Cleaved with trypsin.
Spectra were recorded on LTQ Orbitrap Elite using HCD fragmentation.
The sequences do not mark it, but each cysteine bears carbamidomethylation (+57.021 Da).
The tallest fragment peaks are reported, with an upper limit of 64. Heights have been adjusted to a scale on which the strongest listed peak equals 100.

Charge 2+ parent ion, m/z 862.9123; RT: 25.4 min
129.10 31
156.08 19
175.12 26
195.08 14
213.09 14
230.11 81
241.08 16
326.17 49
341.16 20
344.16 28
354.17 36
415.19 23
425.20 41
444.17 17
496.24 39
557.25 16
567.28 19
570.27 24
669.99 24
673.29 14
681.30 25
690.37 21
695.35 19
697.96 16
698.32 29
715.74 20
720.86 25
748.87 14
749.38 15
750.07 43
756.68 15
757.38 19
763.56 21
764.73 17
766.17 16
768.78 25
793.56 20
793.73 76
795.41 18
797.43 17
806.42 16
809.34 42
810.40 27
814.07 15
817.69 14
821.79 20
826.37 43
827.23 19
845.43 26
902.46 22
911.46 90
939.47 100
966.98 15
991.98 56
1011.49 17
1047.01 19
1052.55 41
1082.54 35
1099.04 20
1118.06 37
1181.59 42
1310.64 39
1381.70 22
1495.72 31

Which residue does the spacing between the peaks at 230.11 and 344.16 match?
The peaks are 114.05 apart, matching asparagine (N) with residue mass 114.04.

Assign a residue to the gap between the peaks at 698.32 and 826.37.
The observed gap, 128.05, agrees with the residue mass of glutamine (Q), 128.06.

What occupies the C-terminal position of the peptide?
The residue is histidine (H).

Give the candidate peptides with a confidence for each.
TQNAEEIIQQQTGGAH (0.99)

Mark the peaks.
939.47: y9, 230.11: b2, 826.37: y8, 809.34: y8-NH3, 1181.59: y11, 1052.55: y10, 1310.64: y12, 1495.72: y14, 698.32: y7, 344.16: b3, 681.30: y7-NH3, 570.27: y6, 415.19: b4, 1381.70: y13, 341.16: y4, 156.08: y1, 444.17: internal-NAEE, 673.29: b6, 213.09: b2-NH3